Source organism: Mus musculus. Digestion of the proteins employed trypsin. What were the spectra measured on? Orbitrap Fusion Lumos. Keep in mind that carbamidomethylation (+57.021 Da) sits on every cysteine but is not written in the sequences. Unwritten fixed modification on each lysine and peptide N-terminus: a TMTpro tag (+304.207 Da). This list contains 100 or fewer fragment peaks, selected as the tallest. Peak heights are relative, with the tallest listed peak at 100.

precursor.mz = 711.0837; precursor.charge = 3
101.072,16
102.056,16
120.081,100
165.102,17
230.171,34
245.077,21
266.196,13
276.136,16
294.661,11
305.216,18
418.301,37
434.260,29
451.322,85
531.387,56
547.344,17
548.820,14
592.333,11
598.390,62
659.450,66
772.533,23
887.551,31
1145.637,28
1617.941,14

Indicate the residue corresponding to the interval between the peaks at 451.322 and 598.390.
The difference is 147.068, which corresponds to phenylalanine (F), residue mass 147.068.

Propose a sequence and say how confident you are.
LLQLDEEFQLFK
ID confidence: 0.99

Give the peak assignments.
451.322: y1, 598.390: y2, 418.301: b1, 531.387: b2, 659.450: b3, 772.533: b4, 887.551: b5, 1145.637: b7, 245.077: int(DE), 276.136: int(FQ), 101.072: imm Q, 102.056: imm E, 120.081: imm F, 305.216: cleaved tag

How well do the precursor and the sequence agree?
The error is +3.3 ppm, given a calculated m/z of 711.0813.

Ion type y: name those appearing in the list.
y1 and y2.